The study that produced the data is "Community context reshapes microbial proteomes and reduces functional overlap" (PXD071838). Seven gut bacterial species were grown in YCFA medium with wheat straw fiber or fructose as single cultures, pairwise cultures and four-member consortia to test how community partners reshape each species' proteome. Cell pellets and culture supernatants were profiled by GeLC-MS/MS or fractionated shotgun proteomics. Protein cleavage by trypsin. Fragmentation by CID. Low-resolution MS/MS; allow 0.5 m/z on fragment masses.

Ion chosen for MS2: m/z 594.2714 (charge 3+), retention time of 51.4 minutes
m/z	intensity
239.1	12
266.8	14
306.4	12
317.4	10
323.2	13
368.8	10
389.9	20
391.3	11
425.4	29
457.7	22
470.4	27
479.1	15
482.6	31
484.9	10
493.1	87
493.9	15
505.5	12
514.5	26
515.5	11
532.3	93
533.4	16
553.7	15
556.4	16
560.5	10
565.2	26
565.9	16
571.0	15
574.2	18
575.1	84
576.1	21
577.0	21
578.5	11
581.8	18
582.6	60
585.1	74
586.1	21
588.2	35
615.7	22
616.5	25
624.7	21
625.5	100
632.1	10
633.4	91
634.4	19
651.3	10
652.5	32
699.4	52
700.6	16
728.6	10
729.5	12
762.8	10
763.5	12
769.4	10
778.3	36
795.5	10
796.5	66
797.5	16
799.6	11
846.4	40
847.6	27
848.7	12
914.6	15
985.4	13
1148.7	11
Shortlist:
* THN[Deamidated]QAVFDAYTPEMR (low)
* THNQ[Deamidated]AVFDAYTPEMR (low)
The site of the modification is ambiguous.
Neutral mass: 1779.792 Da
Explained peaks for the leading candidate: 239.1 = b2; 266.8 = y4 2+; 306.4 = y2; 317.4 = y5 2+; 457.7 = b8 2+; 493.1 = b9 2+; 532.3 = y4; 533.4 = y4 iso1; 565.2 = y9 2+; 575.1 = b10 2+; 616.5 = b11-H2O 2+ or y5-NH3; 625.5 = b11 2+; 633.4 = y5; 652.5 = b6; 796.5 = y6; 797.5 = y6 iso1; 799.6 = b7; 914.6 = b8; 985.4 = b9; 1148.7 = b10